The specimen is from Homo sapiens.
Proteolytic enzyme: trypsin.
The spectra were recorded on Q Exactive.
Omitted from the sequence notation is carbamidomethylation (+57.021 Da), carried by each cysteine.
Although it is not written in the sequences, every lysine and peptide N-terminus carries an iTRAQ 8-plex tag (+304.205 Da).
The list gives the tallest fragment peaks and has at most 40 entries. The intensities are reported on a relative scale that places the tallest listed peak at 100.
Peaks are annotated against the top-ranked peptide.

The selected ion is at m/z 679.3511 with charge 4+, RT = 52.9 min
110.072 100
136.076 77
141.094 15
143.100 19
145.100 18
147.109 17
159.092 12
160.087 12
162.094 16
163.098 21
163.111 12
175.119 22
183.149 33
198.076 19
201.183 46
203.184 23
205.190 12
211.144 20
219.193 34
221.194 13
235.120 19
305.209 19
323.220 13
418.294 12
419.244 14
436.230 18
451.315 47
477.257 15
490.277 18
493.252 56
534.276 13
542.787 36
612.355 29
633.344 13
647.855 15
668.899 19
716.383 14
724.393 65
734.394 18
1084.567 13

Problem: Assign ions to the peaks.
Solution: {"110.072": "immonium H", "136.076": "immonium Y", "175.119": "y1", "183.149": "int. PI-28", "211.144": "int. PI", "235.120": "int. PH", "305.209": "intact tag", "419.244": "y3", "436.230": "b6(2+)", "477.257": "b2", "490.277": "y4", "493.252": "b7(2+)", "534.276": "b3", "542.787": "b8(2+)", "633.344": "b4", "647.855": "b10(2+)", "716.383": "b5-18", "724.393": "y6", "734.394": "b5", "1084.567": "b8"}

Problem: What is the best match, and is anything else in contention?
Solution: GDGVTHNVPIYEGYALPHAIMR
Chance of being right: 99%

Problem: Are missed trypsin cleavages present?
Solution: Missed sites: 0.

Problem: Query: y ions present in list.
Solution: y1, y3, y4 and y6.